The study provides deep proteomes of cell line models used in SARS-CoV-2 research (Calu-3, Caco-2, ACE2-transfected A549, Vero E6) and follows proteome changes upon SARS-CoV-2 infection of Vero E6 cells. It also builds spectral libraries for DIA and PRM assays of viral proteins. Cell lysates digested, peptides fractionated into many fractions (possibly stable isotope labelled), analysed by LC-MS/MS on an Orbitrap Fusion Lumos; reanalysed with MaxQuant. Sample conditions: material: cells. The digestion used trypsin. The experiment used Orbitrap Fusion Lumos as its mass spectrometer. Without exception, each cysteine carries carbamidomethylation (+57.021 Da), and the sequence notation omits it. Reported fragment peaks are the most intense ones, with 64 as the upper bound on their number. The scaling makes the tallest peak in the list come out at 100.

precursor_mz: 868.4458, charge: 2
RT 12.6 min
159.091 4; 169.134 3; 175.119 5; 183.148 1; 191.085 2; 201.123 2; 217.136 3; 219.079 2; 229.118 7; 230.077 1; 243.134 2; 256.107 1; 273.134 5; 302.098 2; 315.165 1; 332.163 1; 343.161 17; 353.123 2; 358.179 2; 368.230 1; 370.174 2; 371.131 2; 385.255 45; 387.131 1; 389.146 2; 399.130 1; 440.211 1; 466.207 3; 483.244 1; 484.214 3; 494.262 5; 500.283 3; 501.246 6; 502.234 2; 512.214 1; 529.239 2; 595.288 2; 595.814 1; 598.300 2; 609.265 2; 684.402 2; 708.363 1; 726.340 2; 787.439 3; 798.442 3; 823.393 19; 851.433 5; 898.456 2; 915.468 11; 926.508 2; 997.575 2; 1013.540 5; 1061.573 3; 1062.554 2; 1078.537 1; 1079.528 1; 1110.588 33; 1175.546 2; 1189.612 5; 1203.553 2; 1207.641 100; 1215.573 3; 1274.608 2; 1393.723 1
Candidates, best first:
1. LDNWPPSQNAIDPLR (high)
Monoisotopic mass: 1734.8689 Da; Explained intensity: 67%; Bond coverage: 11 of 14; Measured neutral mass: 1734.877 Da
Peak labels:
159.091 4 = imm(W); 169.134 3 = none; 175.119 5 = y1+; 183.148 1 = none; 191.085 2 = none; 201.123 2 = a2+; 217.136 3 = none; 219.079 2 = none; 229.118 7 = b2+; 230.077 1 = DN internal; 243.134 2 = none; 256.107 1 = none; 273.134 5 = none; 302.098 2 = none; 315.165 1 = a3+; 332.163 1 = none; 343.161 17 = b3+; 353.123 2 = none; 358.179 2 = none; 368.230 1 = y3-NH3+; 370.174 2 = none; 371.131 2 = none; 385.255 45 = y3+; 387.131 1 = none; 389.146 2 = none; 399.130 1 = none; 440.211 1 = none; 466.207 3 = none; 483.244 1 = none; 484.214 3 = none; 494.262 5 = none; 500.283 3 = y4+; 501.246 6 = a4+; 502.234 2 = none; 512.214 1 = b4-NH3+; 529.239 2 = b4+; 595.288 2 = none; 595.814 1 = y11-NH3++; 598.300 2 = none; 609.265 2 = b5-NH3+; 684.402 2 = y6+; 708.363 1 = none; 726.340 2 = none; 787.439 3 = none; 798.442 3 = y7+; 823.393 19 = none; 851.433 5 = none; 898.456 2 = none; 915.468 11 = none; 926.508 2 = y8+; 997.575 2 = none; 1013.540 5 = y9+; 1061.573 3 = none; 1062.554 2 = none; 1078.537 1 = none; 1079.528 1 = none; 1110.588 33 = y10+; 1175.546 2 = none; 1189.612 5 = none; 1203.553 2 = none; 1207.641 100 = y11+; 1215.573 3 = none; 1274.608 2 = none; 1393.723 1 = y12+